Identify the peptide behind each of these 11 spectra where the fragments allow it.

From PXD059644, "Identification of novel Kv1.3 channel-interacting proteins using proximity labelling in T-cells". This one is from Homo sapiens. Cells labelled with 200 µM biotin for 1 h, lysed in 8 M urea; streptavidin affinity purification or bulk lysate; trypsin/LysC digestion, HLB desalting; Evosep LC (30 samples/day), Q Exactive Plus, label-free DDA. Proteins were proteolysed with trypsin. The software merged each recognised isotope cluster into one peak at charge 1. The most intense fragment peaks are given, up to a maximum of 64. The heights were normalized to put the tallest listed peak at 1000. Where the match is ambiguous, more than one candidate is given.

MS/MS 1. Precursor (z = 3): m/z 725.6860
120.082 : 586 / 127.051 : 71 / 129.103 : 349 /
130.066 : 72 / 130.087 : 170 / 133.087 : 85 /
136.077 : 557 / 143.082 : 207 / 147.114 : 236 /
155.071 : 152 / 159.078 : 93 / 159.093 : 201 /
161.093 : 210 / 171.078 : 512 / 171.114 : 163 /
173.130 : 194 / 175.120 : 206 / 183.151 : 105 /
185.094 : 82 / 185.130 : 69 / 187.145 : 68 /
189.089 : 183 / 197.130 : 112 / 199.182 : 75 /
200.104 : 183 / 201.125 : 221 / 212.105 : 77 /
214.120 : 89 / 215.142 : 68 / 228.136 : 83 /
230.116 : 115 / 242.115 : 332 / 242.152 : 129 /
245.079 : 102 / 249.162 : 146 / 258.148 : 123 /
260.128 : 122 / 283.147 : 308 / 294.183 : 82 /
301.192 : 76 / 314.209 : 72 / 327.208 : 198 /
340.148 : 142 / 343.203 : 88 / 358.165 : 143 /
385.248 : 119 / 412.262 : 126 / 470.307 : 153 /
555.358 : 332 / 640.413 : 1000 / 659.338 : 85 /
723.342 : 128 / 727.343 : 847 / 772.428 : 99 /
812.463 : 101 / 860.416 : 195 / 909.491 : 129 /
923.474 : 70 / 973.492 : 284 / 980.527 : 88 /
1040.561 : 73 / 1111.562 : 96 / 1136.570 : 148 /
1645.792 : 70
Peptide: TSAAAQLDELMAHLTEM[+15.9949]QAK
Conf.: highly likely
Ion assignments: 129.103 is y1-18 | 130.087 is y1-17 | 147.114 is y1 | 161.093 is a2 | 171.078 is b2-18 | 189.089 is b2 | 201.125 is y2-17 | 212.105 is internal SAA-18 | 214.120 is internal AAA | 230.116 is internal SAA | 242.115 is b3-18 | 260.128 is b3 | 340.148 is internal MAH | 358.165 is internal LDE | 723.342 is y6 | 772.428 is y7-64 | 909.491 is y8-64 | 973.492 is y8 | 980.527 is y9-64 | 1111.562 is y10-64 | 1645.792 is y14

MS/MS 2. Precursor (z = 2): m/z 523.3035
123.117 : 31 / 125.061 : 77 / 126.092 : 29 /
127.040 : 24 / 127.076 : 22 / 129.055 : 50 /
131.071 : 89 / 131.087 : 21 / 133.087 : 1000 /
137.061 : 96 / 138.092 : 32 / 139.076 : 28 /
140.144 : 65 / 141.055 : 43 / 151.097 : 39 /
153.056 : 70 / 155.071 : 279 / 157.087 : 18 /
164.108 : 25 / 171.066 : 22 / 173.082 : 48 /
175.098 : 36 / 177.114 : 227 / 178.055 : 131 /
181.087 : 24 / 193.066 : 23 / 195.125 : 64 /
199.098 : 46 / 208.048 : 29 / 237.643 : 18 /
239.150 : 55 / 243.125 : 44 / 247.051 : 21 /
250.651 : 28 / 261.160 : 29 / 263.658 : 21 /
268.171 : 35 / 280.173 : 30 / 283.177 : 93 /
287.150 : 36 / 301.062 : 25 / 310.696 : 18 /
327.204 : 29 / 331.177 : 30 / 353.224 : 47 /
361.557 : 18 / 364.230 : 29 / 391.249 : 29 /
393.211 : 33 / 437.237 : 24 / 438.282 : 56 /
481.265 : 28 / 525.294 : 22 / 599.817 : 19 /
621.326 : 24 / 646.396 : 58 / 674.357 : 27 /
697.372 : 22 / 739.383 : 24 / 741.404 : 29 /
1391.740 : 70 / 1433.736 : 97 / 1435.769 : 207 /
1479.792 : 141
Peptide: no confident match

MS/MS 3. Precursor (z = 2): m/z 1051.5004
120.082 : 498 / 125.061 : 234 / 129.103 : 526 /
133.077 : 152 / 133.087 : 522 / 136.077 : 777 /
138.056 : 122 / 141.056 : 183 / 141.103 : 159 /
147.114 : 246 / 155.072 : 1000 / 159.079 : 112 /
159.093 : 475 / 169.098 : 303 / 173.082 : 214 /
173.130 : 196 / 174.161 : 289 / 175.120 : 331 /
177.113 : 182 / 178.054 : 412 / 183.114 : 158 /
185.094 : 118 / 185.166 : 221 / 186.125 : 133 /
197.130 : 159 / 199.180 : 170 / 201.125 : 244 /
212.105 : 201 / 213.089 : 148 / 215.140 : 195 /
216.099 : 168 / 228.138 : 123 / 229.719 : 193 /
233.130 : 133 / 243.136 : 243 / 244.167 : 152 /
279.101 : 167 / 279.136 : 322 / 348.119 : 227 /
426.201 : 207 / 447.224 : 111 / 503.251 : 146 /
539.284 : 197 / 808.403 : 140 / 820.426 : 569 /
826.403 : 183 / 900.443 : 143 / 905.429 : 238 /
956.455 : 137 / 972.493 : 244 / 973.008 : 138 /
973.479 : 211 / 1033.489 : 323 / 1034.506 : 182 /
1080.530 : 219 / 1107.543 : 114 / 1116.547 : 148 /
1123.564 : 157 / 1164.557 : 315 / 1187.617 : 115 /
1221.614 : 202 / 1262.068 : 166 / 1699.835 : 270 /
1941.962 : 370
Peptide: unidentified

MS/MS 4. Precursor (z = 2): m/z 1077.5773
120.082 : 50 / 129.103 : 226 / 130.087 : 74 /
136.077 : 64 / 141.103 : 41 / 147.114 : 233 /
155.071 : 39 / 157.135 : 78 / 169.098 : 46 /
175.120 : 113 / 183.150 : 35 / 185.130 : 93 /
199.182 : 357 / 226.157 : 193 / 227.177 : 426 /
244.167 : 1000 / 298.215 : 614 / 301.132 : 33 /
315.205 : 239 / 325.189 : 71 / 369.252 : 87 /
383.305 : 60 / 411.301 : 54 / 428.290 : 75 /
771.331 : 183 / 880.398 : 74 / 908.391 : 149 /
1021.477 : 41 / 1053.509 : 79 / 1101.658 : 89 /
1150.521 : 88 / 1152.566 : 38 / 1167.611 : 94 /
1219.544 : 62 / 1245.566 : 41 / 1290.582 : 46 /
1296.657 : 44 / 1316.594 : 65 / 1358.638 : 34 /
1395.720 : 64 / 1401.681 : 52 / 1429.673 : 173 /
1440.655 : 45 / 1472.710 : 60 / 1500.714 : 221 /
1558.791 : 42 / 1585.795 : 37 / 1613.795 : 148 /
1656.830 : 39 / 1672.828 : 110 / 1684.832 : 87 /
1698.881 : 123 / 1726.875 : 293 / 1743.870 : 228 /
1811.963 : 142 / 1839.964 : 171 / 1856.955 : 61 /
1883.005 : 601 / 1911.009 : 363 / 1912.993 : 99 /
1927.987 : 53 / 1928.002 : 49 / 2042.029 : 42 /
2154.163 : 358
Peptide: LLAALERRHWLNSYM[+15.9949]HK
Conf.: highly likely
Ion assignments: 129.103 is y1-18 | 130.087 is y1-17 | 136.077 is imm(Y) | 147.114 is y1 | 199.182 is a2 | 227.177 is b2 | 298.215 is b3 | 369.252 is b4 | 1672.828 is y12 | 1856.955 is y14 | 1927.987 is y15 | 2154.163 is precursor

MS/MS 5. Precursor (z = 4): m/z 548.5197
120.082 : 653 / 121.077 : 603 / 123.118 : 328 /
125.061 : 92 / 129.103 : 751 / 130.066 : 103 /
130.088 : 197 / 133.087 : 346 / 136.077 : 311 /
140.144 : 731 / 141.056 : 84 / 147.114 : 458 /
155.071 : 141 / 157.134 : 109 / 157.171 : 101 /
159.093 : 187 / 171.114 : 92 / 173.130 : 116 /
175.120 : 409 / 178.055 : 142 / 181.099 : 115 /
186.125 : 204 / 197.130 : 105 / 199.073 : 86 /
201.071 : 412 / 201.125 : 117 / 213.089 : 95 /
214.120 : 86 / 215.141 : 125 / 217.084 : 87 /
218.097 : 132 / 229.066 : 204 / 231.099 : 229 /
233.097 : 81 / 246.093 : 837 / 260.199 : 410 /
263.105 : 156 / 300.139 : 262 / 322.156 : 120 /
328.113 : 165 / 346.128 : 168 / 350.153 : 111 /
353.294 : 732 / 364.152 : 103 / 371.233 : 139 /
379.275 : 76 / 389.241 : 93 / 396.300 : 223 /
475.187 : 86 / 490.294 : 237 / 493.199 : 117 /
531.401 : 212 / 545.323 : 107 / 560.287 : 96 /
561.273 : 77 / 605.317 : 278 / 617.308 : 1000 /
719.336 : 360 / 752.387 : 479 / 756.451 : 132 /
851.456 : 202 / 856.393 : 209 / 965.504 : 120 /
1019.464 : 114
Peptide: RFTPDIPTMLYHGTQEER
Conf.: highly likely
Ion assignments: 120.082 is imm(F) | 136.077 is imm(Y) | 175.120 is y1 | 561.273 is y4 | 617.308 is b5 | 719.336 is y6 | 856.393 is y7 | 1019.464 is y8

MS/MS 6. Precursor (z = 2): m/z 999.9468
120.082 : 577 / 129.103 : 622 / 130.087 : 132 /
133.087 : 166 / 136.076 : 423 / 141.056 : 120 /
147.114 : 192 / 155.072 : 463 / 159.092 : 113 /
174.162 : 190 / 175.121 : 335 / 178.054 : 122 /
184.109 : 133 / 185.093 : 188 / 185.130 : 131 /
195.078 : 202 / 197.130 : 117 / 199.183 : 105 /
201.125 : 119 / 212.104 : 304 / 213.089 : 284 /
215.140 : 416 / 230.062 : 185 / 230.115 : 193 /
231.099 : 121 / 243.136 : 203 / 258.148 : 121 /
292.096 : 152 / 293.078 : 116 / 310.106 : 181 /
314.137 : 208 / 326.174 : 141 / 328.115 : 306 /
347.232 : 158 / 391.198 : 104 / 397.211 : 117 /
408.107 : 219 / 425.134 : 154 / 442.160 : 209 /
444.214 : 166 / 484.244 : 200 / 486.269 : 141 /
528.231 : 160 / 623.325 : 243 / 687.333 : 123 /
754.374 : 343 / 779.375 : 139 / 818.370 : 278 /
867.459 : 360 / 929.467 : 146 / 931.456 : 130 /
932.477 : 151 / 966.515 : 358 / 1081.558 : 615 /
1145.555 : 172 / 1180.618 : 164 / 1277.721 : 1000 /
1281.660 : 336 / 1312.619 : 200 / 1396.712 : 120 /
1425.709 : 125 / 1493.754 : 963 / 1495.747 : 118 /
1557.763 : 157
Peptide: NPDDPDTVDVIMHM[+15.9949]LDR
Conf.: highly likely
Ion assignments: 175.121 is y1 | 184.109 is a2 | 195.078 is b2-17 | 212.104 is b2 | 310.106 is b3-17 | 425.134 is b4-17 | 442.160 is b4 | 486.269 is y4-64 | 687.333 is y5 | 754.374 is y6-64 | 779.375 is y13^2 | 818.370 is y6 | 867.459 is y7-64 | 931.456 is y7 | 1081.558 is y9-64 | 1145.555 is y9 | 1180.618 is y10-64 | 1493.754 is y13-64 | 1557.763 is y13

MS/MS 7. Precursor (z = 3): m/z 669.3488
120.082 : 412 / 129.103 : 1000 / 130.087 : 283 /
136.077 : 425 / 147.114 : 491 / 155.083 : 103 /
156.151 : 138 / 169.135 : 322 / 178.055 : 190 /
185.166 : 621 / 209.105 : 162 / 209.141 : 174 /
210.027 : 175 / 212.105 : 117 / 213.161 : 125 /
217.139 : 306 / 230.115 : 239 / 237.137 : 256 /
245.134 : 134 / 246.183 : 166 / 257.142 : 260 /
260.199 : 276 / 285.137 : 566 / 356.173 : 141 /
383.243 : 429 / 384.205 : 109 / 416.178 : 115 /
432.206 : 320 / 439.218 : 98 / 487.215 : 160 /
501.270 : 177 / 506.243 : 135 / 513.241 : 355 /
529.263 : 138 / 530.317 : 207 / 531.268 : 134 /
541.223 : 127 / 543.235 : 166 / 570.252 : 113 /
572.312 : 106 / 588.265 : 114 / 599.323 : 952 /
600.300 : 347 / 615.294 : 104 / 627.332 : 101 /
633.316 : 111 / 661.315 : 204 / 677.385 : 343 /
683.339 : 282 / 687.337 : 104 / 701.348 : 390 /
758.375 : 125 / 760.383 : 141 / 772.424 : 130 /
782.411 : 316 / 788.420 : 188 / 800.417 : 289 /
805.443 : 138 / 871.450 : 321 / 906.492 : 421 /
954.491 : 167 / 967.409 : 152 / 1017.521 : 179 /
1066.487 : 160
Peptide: IMFHATVATQTQFFHVK
Conf.: almost certain
Ion assignments: 120.082 is imm(F) | 129.103 is y1-18 | 130.087 is y1-17 | 147.114 is y1 | 217.139 is a2 | 245.134 is b2 | 246.183 is y2 | 356.173 is internal FHA | 383.243 is y3 | 384.205 is internal FHV | 416.178 is internal MFH | 432.206 is internal FFH | 487.215 is internal MFHA | 501.270 is a4 | 529.263 is b4 | 530.317 is y4 | 600.300 is b5 | 677.385 is y5 | 683.339 is b6-18 | 701.348 is b6 | 772.424 is a7 | 782.411 is b7-18 | 788.420 is y6-17 | 800.417 is b7 | 805.443 is y6 | 871.450 is b8 | 906.492 is y7 | 954.491 is b9-18 | 1017.521 is y8-17

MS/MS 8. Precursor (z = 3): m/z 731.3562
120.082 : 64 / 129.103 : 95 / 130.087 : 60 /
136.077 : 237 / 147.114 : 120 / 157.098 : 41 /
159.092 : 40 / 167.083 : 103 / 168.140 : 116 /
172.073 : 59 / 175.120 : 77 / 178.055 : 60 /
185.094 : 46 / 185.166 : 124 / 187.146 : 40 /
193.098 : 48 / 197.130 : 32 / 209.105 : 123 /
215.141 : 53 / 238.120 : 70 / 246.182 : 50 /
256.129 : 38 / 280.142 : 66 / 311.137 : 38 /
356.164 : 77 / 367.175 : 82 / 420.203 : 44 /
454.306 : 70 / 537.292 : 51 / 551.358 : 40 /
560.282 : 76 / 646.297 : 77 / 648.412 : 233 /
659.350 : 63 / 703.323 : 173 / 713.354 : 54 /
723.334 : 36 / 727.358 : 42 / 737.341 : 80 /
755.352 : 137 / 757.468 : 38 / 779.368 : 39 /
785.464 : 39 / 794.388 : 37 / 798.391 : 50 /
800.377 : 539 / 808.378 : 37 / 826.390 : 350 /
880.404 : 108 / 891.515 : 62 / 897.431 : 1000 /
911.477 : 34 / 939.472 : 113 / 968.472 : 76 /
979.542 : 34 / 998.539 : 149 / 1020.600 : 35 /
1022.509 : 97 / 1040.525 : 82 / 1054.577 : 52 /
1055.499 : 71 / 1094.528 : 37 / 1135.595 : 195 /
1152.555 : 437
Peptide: AHASPFSGALTPSAPPGPEMNR
Conf.: almost certain
Ion assignments: 120.082 is imm(F) | 157.098 is internal SP-28 | 167.083 is internal SP-18 | 175.120 is y1 | 185.094 is internal SP | 187.146 is internal LT-28 | 197.130 is internal LT-18 | 209.105 is b2 | 215.141 is internal LT | 238.120 is internal ASP-18 | 256.129 is internal ASP | 280.142 is b3 | 367.175 is b4 | 420.203 is y3 | 560.282 is b12-18^2 | 646.297 is y5 | 703.323 is y6 | 727.358 is a8 | 737.341 is b8-18 | 755.352 is b8 | 798.391 is a9 | 800.377 is y7 | 808.378 is b9-18 | 826.390 is b9 | 880.404 is y8-17 | 897.431 is y8 | 911.477 is a10 | 939.472 is b10 | 968.472 is y9 | 1022.509 is b11-18 | 1040.525 is b11 | 1055.499 is y10 | 1152.555 is y11

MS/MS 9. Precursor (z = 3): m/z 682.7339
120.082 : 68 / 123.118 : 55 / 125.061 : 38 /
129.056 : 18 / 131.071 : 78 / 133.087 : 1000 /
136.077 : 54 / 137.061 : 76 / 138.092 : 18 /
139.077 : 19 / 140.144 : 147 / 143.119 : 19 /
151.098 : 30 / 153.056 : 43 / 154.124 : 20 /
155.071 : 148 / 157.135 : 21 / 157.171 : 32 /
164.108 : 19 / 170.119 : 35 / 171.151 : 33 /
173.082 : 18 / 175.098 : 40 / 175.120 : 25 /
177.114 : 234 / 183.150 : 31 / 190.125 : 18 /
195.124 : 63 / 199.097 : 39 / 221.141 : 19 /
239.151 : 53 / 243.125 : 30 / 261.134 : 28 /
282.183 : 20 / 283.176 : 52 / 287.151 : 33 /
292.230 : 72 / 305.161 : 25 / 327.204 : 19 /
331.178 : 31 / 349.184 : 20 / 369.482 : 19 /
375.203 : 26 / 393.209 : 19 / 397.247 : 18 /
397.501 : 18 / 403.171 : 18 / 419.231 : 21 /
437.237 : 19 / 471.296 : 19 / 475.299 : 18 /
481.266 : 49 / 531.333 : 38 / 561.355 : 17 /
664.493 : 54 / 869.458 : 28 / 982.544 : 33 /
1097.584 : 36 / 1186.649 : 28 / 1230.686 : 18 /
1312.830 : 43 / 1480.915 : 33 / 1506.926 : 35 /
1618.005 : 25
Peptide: unknown

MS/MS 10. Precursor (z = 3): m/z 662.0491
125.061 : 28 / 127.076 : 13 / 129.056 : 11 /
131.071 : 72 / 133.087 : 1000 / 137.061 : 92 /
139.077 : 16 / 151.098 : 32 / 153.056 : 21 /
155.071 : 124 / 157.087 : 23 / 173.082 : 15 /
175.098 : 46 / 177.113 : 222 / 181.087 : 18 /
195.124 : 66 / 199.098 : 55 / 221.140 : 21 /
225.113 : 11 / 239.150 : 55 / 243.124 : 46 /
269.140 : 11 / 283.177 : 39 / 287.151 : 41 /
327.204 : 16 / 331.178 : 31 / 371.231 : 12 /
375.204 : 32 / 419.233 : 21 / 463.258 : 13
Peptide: not identified

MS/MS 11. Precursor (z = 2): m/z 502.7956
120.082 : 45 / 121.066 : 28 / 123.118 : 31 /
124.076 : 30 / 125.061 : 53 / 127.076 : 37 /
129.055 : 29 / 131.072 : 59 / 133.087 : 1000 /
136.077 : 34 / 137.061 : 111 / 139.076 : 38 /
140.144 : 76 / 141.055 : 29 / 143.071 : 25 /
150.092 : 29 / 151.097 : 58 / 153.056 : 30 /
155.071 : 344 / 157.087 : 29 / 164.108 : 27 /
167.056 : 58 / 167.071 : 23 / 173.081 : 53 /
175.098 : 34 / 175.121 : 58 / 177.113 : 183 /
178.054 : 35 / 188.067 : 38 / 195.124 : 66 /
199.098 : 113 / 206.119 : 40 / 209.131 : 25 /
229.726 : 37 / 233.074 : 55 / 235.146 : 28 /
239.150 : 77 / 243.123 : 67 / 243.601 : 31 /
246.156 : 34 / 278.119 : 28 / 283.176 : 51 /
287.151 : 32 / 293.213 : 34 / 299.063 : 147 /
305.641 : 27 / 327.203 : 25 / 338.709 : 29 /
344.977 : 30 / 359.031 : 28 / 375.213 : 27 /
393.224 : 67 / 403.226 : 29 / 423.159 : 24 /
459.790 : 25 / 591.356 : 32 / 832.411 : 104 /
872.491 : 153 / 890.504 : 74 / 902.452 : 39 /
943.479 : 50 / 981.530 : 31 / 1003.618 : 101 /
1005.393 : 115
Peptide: no reliable match